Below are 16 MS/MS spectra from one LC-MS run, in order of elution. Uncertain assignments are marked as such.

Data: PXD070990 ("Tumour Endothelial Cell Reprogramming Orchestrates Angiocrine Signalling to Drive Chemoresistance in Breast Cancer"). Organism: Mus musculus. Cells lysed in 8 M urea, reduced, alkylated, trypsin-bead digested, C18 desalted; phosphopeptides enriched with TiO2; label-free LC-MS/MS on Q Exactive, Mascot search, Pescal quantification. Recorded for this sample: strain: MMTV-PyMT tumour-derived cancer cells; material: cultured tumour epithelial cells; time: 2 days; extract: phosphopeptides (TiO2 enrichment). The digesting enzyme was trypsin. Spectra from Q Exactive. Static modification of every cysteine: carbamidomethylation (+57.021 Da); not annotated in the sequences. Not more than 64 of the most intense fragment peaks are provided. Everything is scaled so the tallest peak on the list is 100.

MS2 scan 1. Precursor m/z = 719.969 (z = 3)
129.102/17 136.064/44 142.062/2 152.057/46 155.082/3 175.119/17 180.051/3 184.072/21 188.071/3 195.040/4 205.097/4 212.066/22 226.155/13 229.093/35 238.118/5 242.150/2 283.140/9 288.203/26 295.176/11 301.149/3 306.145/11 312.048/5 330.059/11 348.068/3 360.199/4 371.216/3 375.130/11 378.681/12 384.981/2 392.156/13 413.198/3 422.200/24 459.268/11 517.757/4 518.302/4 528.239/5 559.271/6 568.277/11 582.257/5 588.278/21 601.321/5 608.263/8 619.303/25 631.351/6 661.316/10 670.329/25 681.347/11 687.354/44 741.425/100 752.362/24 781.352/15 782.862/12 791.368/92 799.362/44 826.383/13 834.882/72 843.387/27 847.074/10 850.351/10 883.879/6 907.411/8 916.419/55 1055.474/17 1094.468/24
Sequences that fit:
* NNYSPGRFS[+79.9663]PDSHCVANR, very high, 98%
Mods: phosphorylation on S9
Elemental formula: C86H129N30O32PS
Taxon: Mus musculus
Residues whose order the peaks leave open: S4-S9, P10-D11, A16-N17
Peak identities: 791.368: y14-H3PO4++, 834.882: y15-H3PO4++, 916.419: y16-H3PO4++, 229.093: b2, 843.387: y7, 619.303: y5, 422.200: y7++, 212.066: b2-NH3, 175.119: y1, 1055.474: y9, 392.156: b3, 378.681: y6++, 459.268: y4, 375.130: b3-NH3, 883.879: y15++, 528.239: y9++, 360.199: y3, 413.198: y7-H2O++, 155.082: internal-PG

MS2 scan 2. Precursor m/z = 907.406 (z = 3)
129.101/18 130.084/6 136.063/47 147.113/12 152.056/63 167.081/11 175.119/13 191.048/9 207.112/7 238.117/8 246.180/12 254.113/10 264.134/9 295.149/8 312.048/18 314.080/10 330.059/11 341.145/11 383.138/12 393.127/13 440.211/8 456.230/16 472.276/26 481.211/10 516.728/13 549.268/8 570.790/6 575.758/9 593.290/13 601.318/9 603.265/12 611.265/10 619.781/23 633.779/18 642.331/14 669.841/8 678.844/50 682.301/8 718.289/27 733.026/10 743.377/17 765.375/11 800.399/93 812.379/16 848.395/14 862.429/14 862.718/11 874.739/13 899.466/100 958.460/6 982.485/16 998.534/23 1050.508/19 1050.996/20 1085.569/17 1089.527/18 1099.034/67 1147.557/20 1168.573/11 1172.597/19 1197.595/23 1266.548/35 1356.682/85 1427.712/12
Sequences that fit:
* S[+79.9663]RS[+79.9663]PLDKDAYAPSSSVVGTSVGSHR, very high, 99%
Mods: phosphorylation on S1 and phosphorylation on S3
Elemental formula: C107H176N34O45P2
Taxon: Mus musculus
Residues whose order the peaks leave open: S1-Y10, P12-S13, S20-V21, G22-H24
Peak identities: 899.466: y9, 800.399: y8, 1356.682: y14, 678.844: y14++, 1266.548: b11-H3PO4, 718.289: b6-H3PO4, 998.534: y10, 1172.597: y12, 633.779: b11-H3PO4++, 1085.569: y11, 743.377: y7, 456.230: y4, 642.331: y6, 175.119: y1, 393.127: b3-H3PO4, 874.739: prec-H3PO4+++, 516.728: b9-H3PO4++, 1427.712: y15, 603.265: b5-H3PO4, 481.211: b8-H3PO4++, 682.301: b12-H3PO4++, 295.149: y2-NH3, 669.841: y14-H2O++

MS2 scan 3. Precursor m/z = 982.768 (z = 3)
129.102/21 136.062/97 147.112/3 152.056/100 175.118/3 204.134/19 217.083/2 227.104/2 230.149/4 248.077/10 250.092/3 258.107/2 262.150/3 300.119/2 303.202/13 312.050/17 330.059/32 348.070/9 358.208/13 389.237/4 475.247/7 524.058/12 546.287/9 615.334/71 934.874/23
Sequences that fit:
* TKQPANM[+15.9949]ILETGQESETTS[+79.9663]EEAGDVGK, very low, 35%
* TKQPANM[+15.9949]ILETGQES[+79.9663]ETTSEEAGDVGK, very low, 20%
* TKQPANM[+15.9949]ILETGQESET[+79.9663]TSEEAGDVGK, very low, 15%
* TKQPANM[+15.9949]ILETGQESETT[+79.9663]SEEAGDVGK, very low, 10%
* something else, very low, 20%
Peak identities for the leading candidate: 129.102: y1-H2O, 204.134: y2, 303.202: y3, 358.208: b3, 546.287: y6, 475.247: y5, 230.149: b2, 147.112: y1

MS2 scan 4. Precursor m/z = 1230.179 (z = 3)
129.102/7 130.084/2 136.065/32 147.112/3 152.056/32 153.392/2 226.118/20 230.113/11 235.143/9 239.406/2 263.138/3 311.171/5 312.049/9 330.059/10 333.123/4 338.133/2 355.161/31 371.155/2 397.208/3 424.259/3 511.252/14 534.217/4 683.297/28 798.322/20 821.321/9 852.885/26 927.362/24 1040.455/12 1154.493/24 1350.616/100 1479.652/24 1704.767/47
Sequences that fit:
* YVS[+79.9663]SDGTEKEEVTM[+15.9949]QGM[+15.9949]PQEPVNIEDGDNYSK, very low, 35%
* YVSS[+79.9663]DGTEKEEVTM[+15.9949]QGM[+15.9949]PQEPVNIEDGDNYSK, very low, 35%
* YVSSDGT[+79.9663]EKEEVTM[+15.9949]QGM[+15.9949]PQEPVNIEDGDNYSK, very low, 10%
* YVSSDGTEKEEVT[+79.9663]M[+15.9949]QGM[+15.9949]PQEPVNIEDGDNYSK, very low, 5%
Taxon: Mus musculus
Peak identities for the leading candidate: 1350.616: y12, 1704.767: y15, 355.161: internal-PQE, 683.297: y6, 852.885: y15++, 1154.493: y10, 927.362: y8, 1479.652: y13, 226.118: internal-PQ, 798.322: y7, 511.252: y4, 1040.455: y9, 235.143: a2, 821.321: b8-H3PO4, 129.102: y1-H2O, 311.171: internal-PVN, 534.217: b5-H3PO4, 333.123: internal-M[+15.9949]QG, 397.208: y3, 263.138: b2, 147.112: y1, 130.084: y1-NH3

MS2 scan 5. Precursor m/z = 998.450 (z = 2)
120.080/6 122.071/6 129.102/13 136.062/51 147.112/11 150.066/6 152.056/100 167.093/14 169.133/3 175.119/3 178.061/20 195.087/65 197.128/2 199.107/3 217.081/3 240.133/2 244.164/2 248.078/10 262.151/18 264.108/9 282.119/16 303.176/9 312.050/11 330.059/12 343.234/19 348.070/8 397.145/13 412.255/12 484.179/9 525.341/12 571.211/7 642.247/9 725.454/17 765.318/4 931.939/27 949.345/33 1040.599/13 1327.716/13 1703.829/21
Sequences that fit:
* GHSDSSASESEVSLLS[+79.9663]PVK, very high, 98%
Mods: phosphorylation on S16
Elemental formula: C79H131N22O36P
Taxon: Mus musculus
Residues whose order the peaks leave open: G1-H2, S8-S16, P17-V18
Peak identities: 195.087: b2, 1703.829: y17-H3PO4, 343.234: y3, 725.454: y7-H3PO4, 282.119: b3, 167.093: a2, 129.102: y1-H2O, 397.145: b4, 1040.599: y10-H3PO4, 1327.716: y13-H3PO4, 525.341: y5-H3PO4, 412.255: y4-H3PO4, 147.112: y1, 484.179: b5, 642.247: b7, 264.108: b3-H2O, 571.211: b6, 217.081: internal-SE, 169.133: internal-PV-CO, 197.128: internal-PV

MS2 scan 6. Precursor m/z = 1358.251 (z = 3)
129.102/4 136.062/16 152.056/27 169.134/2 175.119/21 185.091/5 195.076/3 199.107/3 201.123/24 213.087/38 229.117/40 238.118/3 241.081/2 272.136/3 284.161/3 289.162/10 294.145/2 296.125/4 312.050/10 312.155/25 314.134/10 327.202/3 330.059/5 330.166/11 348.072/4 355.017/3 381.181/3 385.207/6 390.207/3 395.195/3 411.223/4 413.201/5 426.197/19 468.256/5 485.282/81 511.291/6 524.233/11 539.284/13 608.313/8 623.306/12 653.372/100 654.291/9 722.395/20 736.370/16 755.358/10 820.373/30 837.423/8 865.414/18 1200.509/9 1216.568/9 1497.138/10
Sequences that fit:
* VETPDVNLDQEEEIQM[+15.9949]ETDEGQGGVNGHADS[+79.9663]PAPVNR, high, 90%
Mods: oxidation on M16 and phosphorylation on S31
Elemental formula: C162H255N48O71PS
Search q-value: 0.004
Taxon: Mus musculus
Residues whose order the peaks leave open: V1-E2, P4-N7, L8-N26, G27-D30, P32-A33, P34-V35
Peak identities: 653.372: y6, 485.282: y4, 229.117: b2, 213.087: internal-PD, 820.373: y7, 312.155: b3-H2O, 201.123: a2, 175.119: y1, 722.395: y7-H3PO4, 426.197: internal-PDVN, 539.284: internal-PDVNL, 623.306: b6-H2O, 524.233: b5-H2O, 330.166: b3, 289.162: y2, 755.358: b7, 314.134: internal-TPD, 1200.509: y11, 837.423: y8-H3PO4, 468.256: y4-NH3, 185.091: internal-PD-CO, 413.201: internal-TPDV, 296.125: internal-TPD-H2O, 199.107: internal-TP, 272.136: y2-NH3, 327.202: internal-VNL

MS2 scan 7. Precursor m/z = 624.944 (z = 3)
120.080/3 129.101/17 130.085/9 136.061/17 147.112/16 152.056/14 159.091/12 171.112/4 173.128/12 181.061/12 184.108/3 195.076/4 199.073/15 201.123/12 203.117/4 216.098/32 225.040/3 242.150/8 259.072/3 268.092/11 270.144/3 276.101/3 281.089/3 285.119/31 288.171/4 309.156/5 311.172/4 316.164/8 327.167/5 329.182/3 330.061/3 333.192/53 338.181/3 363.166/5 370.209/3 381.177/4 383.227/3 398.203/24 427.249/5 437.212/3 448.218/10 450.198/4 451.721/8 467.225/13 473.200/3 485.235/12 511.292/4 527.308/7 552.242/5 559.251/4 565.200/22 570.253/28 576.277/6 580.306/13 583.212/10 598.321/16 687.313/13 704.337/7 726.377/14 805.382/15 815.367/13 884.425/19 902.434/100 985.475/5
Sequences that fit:
* SQS[+79.9663]LSLQM[+15.9949]PTQQDWK, high, 95%
Mods: phosphorylation on S3 and oxidation on M8
Elemental formula: C76H122N21O30PS
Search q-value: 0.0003
Taxon: Mus musculus
Residues whose order the peaks leave open: S1-Q2, S3-S5, L6-M8
Peak identities: 902.434: y7, 333.192: y2, 216.098: b2, 285.119: b3-H3PO4, 570.253: internal-PTQQD, 398.203: b4-H3PO4, 565.200: b5-H2O, 884.425: y7-H2O, 129.101: y1-H2O, 147.112: y1, 598.321: b6-H3PO4, 805.382: y6, 199.073: b2-NH3, 726.377: b7-H3PO4, 687.313: y5-NH3, 173.128: internal-LS-CO, 485.235: b5-H3PO4, 159.091: imm(W), 201.123: internal-LS, 583.212: b5, 448.218: y3, 130.085: y1-NH3, 242.150: internal-LQ, 451.721: y7++, 316.164: y2-NH3, 704.337: y5, 576.277: y4, 985.475: y8-CH4SO, 327.167: internal-PTQ, 309.156: internal-PTQ-H2O, 559.251: y4-NH3, 311.172: internal-SLQ-H2O, 329.182: internal-SLQ, 276.101: internal-QM[+15.9949], 473.200: internal-TQQD, 281.089: internal-S[+79.9663]L

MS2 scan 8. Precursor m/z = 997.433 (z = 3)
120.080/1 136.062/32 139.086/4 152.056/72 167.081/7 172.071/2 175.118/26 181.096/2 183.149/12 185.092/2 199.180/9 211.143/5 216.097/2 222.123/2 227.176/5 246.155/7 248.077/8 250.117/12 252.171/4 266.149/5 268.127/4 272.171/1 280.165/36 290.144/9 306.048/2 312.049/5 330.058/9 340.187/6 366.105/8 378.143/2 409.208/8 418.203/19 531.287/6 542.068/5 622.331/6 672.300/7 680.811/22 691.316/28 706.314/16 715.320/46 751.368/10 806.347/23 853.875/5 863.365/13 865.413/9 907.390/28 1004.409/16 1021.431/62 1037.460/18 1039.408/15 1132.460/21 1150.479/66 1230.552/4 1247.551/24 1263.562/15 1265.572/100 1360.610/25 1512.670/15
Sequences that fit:
* LLNGSHENGDLDPTS[+79.9663]PLENTDCIQDR, high, 95%
* LLNGSHENGDLDPT[+79.9663]SPLENTDCIQDR, very low, 5%
Mods: phosphorylation on S15
Elemental formula: C118H189N36O51PS
Taxon: Mus musculus
Residues whose order the peaks leave open: N3-H6, G9-D10, L11-D12, P13-S15
Peak identities for the leading candidate: 1265.572: b12, 1150.479: y9, 1021.431: y8, 715.320: y12-H3PO4++, 691.316: y5, 907.390: y7, 175.118: y1, 1360.610: y11, 1247.551: b12-H2O, 806.347: y6, 680.811: y11++, 1132.460: y9-H2O, 418.203: y3, 1037.460: b10, 1004.409: y8-NH3, 1263.562: y10, 863.365: y14++, 183.149: internal-PL-CO, 751.368: b7, 290.144: y2, 199.180: a2, 865.413: b8, 366.105: internal-PTS[+79.9663], 672.300: y11-NH3++, 622.331: b6, 340.187: internal-PLE, 531.287: y4, 266.149: y4++, 211.143: internal-PL, 227.176: b2, 378.143: internal-S[+79.9663]PL, 172.071: internal-NG, 216.097: internal-NT

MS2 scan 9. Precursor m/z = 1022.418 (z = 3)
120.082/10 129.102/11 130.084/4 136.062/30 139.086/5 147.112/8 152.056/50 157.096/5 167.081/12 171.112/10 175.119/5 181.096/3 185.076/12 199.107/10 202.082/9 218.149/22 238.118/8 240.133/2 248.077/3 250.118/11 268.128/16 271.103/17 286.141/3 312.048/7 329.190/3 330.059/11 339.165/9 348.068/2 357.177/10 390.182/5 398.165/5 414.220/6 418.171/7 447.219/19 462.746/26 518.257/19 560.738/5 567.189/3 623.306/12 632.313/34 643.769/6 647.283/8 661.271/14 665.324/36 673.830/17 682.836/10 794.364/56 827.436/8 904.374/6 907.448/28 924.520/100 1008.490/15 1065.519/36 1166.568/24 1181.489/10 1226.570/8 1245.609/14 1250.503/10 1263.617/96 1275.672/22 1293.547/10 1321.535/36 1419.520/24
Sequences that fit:
* SNS[+79.9663]FSDEREFS[+79.9663]APSTPTGTLEFAGGDAK, moderate, 70%
* SNSFS[+79.9663]DEREFS[+79.9663]APSTPTGTLEFAGGDAK, very low, 10%
* S[+79.9663]NSFSDEREFS[+79.9663]APSTPTGTLEFAGGDAK, very low, 5%
Taxon: Mus musculus
Peak identities for the leading candidate: 1263.617: y13, 794.364: y8, 1065.519: y11, 665.324: y7, 632.313: y13++, 907.448: y9, 1419.520: b12-H3PO4, 1166.568: y12, 218.149: y2, 518.257: y6, 447.219: y5, 673.830: y14-H2O++, 271.103: b3-H3PO4, 268.128: internal-PST-H2O, 1008.490: y10, 1245.609: y13-H2O, 623.306: y13-H2O++, 129.102: y1-H2O, 199.107: internal-TP, 120.082: imm(F), 1181.489: b10-H3PO4, 171.112: internal-TP-CO, 357.177: internal-APST, 682.836: y14++, 202.082: b2, 1226.570: y24-H3PO4++, 147.112: y1, 418.171: b4-H3PO4, 130.084: y1-NH3, 181.096: internal-TP-H2O, 286.141: internal-PST

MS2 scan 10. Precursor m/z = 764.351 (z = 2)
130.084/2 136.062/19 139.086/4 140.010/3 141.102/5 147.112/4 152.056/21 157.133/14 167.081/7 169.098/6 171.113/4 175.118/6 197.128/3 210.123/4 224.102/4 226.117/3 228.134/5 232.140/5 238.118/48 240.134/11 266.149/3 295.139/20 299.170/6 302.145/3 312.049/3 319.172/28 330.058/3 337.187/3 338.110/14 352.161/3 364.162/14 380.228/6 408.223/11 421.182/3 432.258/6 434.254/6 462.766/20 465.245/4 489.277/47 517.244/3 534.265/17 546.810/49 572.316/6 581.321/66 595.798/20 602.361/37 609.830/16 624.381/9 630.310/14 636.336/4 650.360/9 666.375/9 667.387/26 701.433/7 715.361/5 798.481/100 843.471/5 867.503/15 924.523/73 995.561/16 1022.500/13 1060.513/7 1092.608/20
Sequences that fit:
* LGS[+79.9663]PAGS[+79.9663]PVLGISGR, very high, 99%
Mods: phosphorylation on S3 and phosphorylation on S7
Elemental formula: C59H104N18O25P2
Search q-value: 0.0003
Taxon: Mus musculus
Residues whose order the peaks leave open: L1-G2, P4-A5, G6-S7
Peak identities: 798.481: y8, 924.523: y10-H3PO4, 546.810: y12-H3PO4++, 489.277: y5, 602.361: y6, 319.172: y3, 462.766: y10-H3PO4++, 595.798: y12++, 1092.608: y12-H3PO4, 995.561: y11-H3PO4, 867.503: y9-H3PO4, 338.110: b3, 630.310: y13-H3PO4++, 1022.500: y10, 240.134: b3-H3PO4, 408.223: b5-H3PO4, 701.433: y7, 432.258: y4, 175.118: y1, 169.098: internal-PA, 434.254: y9-H3PO4++, 232.140: y2, 715.361: prec-H3PO4++, 141.102: internal-PA-CO, 465.245: b6-H3PO4, 171.113: b2, 226.117: internal-PAG, 337.187: b4-H3PO4, 197.128: internal-PV, 302.145: y3-NH3

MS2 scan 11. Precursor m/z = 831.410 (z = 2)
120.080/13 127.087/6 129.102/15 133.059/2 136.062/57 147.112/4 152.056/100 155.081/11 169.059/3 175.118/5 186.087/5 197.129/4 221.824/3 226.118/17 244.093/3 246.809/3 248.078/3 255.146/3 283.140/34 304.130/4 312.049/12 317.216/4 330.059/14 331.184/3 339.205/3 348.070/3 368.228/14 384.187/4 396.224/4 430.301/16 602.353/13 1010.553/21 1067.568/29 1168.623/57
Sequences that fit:
* GPQITGPS[+79.9663]LEGDLGLK, very high, 98%
Mods: phosphorylation on S8
Elemental formula: C69H117N18O27P
Taxon: Mus musculus
Residues whose order the peaks leave open: G1-P2, T5-E10, G11-D12, G14-L15
Peak identities: 1168.623: y12-H3PO4, 283.140: b3, 1067.568: y11-H3PO4, 1010.553: y10-H3PO4, 226.118: internal-PQ, 430.301: y4, 129.102: y1-H2O, 368.228: a4, 602.353: y6, 155.081: b2, 127.087: a2, 396.224: b4, 147.112: y1, 317.216: y3, 339.205: internal-PQI, 255.146: a3

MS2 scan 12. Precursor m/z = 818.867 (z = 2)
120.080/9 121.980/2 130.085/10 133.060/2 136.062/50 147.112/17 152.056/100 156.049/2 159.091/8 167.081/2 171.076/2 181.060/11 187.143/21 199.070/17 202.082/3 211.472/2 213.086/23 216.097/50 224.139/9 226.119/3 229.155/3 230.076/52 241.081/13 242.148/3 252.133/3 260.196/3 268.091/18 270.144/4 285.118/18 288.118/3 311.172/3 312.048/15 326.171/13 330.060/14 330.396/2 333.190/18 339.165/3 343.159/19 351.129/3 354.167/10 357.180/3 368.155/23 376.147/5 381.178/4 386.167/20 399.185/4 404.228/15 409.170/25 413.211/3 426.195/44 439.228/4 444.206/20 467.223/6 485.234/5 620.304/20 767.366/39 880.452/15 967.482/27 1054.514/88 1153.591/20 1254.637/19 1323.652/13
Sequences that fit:
* SQS[+79.9663]TVSSIFSEAWK, very high, 98%
Mods: phosphorylation on S3
Elemental formula: C69H106N17O27P
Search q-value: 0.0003
Taxon: Mus musculus
Residues whose order the peaks leave open: S1-Q2, S10-E11
Peak identities: 1054.514: y9, 216.097: b2, 767.366: y6, 967.482: y8, 1153.591: y10, 386.167: b4-H3PO4, 620.304: y5, 1254.637: y11, 285.118: b3-H3PO4, 333.190: y2, 199.070: b2-NH3, 147.112: y1, 404.228: y3, 880.452: y7, 1323.652: y12-H3PO4, 130.085: y1-NH3, 120.080: imm(F), 159.091: imm(W), 485.234: b5-H3PO4, 288.118: internal-SEA

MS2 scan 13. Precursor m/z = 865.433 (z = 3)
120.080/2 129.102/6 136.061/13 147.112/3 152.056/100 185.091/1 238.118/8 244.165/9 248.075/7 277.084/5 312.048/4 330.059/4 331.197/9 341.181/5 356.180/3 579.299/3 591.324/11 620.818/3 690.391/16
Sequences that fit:
* [+42.0106]-AQVLHVPAPFPGT[+79.9663]PGQASPAAFPSK, low, 45%
* [+42.0106]-AQVLHVPAPFPGTPGQAS[+79.9663]PAAFPSK, low, 40%
Taxon: Mus musculus
Peak identities for the leading candidate: 690.391: b6, 591.324: b5, 331.197: y3, 129.102: y1-H2O, 341.181: b3, 147.112: y1, 579.299: y12++, 620.818: y13-H3PO4++, 120.080: imm(F)

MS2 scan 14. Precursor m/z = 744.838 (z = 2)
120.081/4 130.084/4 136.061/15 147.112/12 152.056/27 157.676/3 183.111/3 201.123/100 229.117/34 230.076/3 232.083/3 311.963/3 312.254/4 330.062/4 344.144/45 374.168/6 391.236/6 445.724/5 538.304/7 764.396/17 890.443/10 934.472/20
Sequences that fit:
* DIDITS[+79.9663]PEFMIK, high, 85%
* DIDIT[+79.9663]SPEFMIK, very low, 15%
Mods: phosphorylation on S6
Elemental formula: C63H102N13O24PS
Taxon: Mus musculus
Residues whose order the peaks leave open: D1-I2, I4-S6, P7-E8, M10-I11
Peak identities for the leading candidate: 201.123: a2, 344.144: b3, 229.117: b2, 934.472: y8-H3PO4, 764.396: y6, 147.112: y1, 538.304: y4, 391.236: y3, 374.168: internal-PEF, 120.081: imm(F), 130.084: y1-NH3

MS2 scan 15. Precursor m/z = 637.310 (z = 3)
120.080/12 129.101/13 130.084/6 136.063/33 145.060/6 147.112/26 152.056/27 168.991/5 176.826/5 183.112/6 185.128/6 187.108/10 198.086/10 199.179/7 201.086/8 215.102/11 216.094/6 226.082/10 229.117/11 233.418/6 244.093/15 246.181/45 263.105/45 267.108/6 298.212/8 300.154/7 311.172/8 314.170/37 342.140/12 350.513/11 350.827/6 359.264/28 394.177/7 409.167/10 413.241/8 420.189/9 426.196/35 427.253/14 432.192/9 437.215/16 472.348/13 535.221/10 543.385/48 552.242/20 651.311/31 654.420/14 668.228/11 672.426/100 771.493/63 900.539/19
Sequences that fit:
* GSS[+79.9663]QLDVNEEVEALIVK, high, 85%
* GS[+79.9663]SQLDVNEEVEALIVK, very low, 15%
Mods: phosphorylation on S3
Elemental formula: C78H133N20O33P
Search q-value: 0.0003
Taxon: Mus musculus
Residues whose order the peaks leave open: G1-S2, S3-D6, V7-E9
Peak identities for the leading candidate: 672.426: y6, 771.493: y7, 543.385: y5, 246.181: y2, 314.170: internal-EAL, 359.264: y3, 147.112: y1, 900.539: y8, 244.093: internal-NE, 427.253: internal-EALI, 654.420: y6-H2O, 129.101: y1-H2O, 472.348: y4, 342.140: b4-H3PO4, 215.102: internal-DV, 229.117: internal-LD, 668.228: b6, 187.108: internal-DV-CO, 226.082: internal-NE-H2O, 413.241: internal-VEAL, 298.212: internal-ALI, 201.086: internal-EA, 300.154: internal-VEA, 145.060: b2, 185.128: internal-AL, 130.084: y1-NH3

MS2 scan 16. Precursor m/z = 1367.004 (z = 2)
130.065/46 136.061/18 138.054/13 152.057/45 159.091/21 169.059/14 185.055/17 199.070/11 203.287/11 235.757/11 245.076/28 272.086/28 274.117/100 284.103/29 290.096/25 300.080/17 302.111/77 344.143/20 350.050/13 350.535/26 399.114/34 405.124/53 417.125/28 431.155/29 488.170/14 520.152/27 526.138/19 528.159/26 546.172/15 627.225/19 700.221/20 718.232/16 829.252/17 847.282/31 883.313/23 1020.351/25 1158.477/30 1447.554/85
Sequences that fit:
* DWEGDDEVELAQVEHYAEDDS[+79.9663]DS, moderate, 75%
* DWEGDDEVELAQVEHYAEDDSDS[+79.9663], very low, 20%
Taxon: Mus musculus
Peak identities for the leading candidate: 274.117: a2, 1447.554: y13-H3PO4, 302.111: b2, 405.124: y4-H3PO4, 847.282: b7, 431.155: b3, 284.103: b2-H2O, 245.076: internal-DE, 417.125: internal-EGDD, 520.152: y5-H3PO4, 290.096: y3-H3PO4, 1020.351: y9-H3PO4, 883.313: y8-H3PO4, 159.091: imm(W), 344.143: internal-DEV, 700.221: b6-H2O, 829.252: b7-H2O, 718.232: b6, 488.170: b4